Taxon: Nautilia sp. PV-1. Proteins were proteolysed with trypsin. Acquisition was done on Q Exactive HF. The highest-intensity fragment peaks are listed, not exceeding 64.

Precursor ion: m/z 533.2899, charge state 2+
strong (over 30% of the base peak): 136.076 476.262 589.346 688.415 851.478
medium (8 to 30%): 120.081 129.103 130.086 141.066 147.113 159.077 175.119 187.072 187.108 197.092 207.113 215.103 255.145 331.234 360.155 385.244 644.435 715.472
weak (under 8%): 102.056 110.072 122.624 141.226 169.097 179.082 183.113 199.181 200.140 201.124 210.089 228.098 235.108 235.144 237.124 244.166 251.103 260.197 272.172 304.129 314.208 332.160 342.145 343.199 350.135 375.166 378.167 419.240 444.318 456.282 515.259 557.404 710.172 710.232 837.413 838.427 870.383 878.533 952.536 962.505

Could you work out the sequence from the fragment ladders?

Precursor record: m/z 533.2899 | charge 2+ | neutral mass 1064.565 Da.

y ions: C-terminus first, starting mass water plus a proton (19.018):
y1 175.119: +156.101 = R
y2 272.172: +97.053 = P
y3 419.240: +147.068 = F
y4 476.262: +57.022 = G
y5 589.346: +113.084 = L/I
y6 688.415: +99.069 = V
y7 851.478: +163.063 = Y
The last y ion falls 214.09 short of MH+, which corresponds to a mass that would fit D + V

b series, N-terminal residue first, counted from a proton (1.007):
b2 215.103: +214.096 = a mass that would fit D + V
b3 378.167: +163.064 = Y

These singly charged ions give only part of the sequence: <gap 214.096>YVLGFPR. L stands for leucine or isoleucine, which have the same mass.

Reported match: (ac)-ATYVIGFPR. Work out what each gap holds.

214.096 = (ac)-AT (calculated 214.095)
Peptide mass: 1064.565 Da (calculated).

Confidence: near certain, 99%
Assigned peaks: y1 = 175.12; y2 = 272.17; y3 = 419.24; y4 = 476.26; y5 = 589.35; y6 = 688.42; y7 = 851.48; b2 = 215.10; b3 = 378.17; y2-NH3 = 255.15; b2-H2O = 197.09; b3-H2O = 360.16; a2 = 187.11; immonium F = 120.08; immonium Y = 136.08